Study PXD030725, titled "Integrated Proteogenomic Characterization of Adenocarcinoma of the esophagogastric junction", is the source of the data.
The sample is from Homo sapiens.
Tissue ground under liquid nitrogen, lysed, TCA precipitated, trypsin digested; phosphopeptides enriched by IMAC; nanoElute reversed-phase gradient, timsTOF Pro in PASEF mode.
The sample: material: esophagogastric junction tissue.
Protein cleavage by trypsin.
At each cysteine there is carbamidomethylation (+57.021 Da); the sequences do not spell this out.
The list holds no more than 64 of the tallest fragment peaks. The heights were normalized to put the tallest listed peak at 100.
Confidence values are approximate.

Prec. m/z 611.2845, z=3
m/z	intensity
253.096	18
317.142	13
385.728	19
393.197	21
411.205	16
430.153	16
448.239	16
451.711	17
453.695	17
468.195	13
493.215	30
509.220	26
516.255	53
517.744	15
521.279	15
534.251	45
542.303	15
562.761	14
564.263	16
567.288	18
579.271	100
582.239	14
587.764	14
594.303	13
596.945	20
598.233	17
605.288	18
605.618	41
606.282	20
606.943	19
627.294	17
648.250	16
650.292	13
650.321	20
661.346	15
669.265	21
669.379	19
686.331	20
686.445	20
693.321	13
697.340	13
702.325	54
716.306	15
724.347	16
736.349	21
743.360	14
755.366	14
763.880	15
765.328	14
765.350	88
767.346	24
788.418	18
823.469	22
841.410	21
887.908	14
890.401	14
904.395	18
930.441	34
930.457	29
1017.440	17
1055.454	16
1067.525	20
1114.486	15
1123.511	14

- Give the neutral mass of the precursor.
  1830.832 Da, which is the difference m/z − 1.00728 multiplied by 3.

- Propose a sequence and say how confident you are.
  {"RFPDWLDHWMLCR": 0.99}

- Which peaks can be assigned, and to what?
  y3	448.239
y4	579.271
y5	765.350
y6²⁺	451.711
y7	1017.440
y7²⁺	509.220
y10²⁺	716.306
b4	516.255
b5	702.325
b7	930.441
b8	1067.525
b8²⁺	534.251
b9²⁺	627.294
y9-NH3²⁺	650.292
p-H2O³⁺	605.288
p-NH3³⁺	605.618

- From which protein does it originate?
  Metalloreductase STEAP4 (STEAP4, Q687X5), residues 278 to 290.

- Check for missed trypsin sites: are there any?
  Number missed: 1, directly after R1.

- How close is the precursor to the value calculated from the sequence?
  The m/z should be 611.2888 in theory, so the error is -7.1 ppm.

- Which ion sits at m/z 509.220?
  The ion y7²⁺ gives the peak at m/z 509.220; it corresponds to the last 7 residues (DHWMLCR), charge 2+.